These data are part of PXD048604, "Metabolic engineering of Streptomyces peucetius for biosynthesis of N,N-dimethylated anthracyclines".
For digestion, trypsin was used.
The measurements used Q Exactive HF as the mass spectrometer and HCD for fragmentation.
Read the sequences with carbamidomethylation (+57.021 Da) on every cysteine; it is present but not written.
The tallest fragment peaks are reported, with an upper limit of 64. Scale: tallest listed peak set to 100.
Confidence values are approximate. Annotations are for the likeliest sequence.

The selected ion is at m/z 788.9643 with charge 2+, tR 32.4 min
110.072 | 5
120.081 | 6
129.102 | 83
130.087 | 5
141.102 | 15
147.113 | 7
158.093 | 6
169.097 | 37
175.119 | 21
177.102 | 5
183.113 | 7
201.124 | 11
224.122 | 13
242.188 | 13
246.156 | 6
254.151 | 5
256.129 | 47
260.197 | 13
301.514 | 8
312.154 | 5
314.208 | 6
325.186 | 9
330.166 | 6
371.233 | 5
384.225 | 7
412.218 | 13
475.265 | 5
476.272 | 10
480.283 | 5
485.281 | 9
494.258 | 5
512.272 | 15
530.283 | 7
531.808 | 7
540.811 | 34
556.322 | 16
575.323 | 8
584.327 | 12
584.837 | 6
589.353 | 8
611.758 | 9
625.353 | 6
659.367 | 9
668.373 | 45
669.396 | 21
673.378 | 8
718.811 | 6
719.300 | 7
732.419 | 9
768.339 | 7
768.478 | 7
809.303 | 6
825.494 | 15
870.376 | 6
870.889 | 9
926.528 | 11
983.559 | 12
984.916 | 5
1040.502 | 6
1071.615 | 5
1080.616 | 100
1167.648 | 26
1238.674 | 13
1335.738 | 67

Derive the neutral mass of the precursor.
The expression (m/z − 1.00728) × 2 evaluates to 1575.914 Da.

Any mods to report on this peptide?
No modification to report.

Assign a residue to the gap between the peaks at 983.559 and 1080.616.
The spacing comes out at 97.057. That corresponds to proline (P), residue mass 97.053.

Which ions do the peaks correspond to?
1080.616: y12 | 1335.738: y15 | 256.129: int(PAS) | 668.373: y15^2 | 169.097: int(PA) | 540.811: y12^2 | 1167.648: y13 | 175.119: y1 | 669.396: y7 | 556.322: y6 | 141.102: int(PA-28) | 825.494: y9 | 412.218: int(PGTGV) | 1238.674: y14 | 242.188: b2 | 983.559: y11 | 584.327: y13^2 | 926.528: y10 | 732.419: y16^2 | 485.281: y5 | 659.367: y15-18^2 | 575.323: y13-18^2 | 384.225: int(KPAS) | 768.478: y8 | 531.808: y12-18^2 | 158.093: y1-17 | 371.233: y3 | 480.283: b5-17 | 254.151: int(GPV)

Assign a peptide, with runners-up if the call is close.
LKPASPGTGVIAGGPVR
Chance of being right: 99%

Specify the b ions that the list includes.
b2.

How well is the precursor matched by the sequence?
Calculated m/z 788.9621 implies an error of +2.8 ppm.

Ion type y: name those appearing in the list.
y1, y3, y5, y6, y7, y8, y9, y10, y11, y12, y13, y14, y15 and y16.